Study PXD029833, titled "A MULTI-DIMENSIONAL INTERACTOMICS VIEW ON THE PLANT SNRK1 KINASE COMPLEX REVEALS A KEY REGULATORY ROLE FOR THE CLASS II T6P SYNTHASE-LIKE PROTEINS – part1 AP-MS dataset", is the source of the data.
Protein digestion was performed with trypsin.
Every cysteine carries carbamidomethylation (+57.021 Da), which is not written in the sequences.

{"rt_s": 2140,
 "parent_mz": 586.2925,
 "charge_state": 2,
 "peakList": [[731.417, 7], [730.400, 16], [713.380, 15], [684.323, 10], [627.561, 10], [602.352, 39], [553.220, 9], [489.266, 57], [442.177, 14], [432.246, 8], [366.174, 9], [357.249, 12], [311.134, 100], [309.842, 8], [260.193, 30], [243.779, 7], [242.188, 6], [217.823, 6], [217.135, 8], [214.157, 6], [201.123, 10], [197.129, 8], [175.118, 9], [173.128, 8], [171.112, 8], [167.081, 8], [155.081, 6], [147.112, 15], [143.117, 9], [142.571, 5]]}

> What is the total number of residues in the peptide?
11 residues in total.

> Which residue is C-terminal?
That is lysine (K).

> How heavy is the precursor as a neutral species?
M = (m/z − 1.00728) × 2 = 1170.570 Da.

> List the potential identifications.
(pyro)-QAQMQIGGDIK
Probability correct: 0.99

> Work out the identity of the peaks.
311.13 (b3), 489.27 (y5), 602.35 (y6), 260.19 (y2), 730.40 (y7), 147.11 (y1), 713.38 (y7-NH3), 442.18 (b4), 143.12 (internal IG-CO), 432.25 (y4), 171.11 (internal IG), 242.19 (y2-H2O), 155.08 (a2)

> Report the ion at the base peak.
The ion b3 accounts for m/z 311.134: the first 3 residues (QAQ), charge 1+.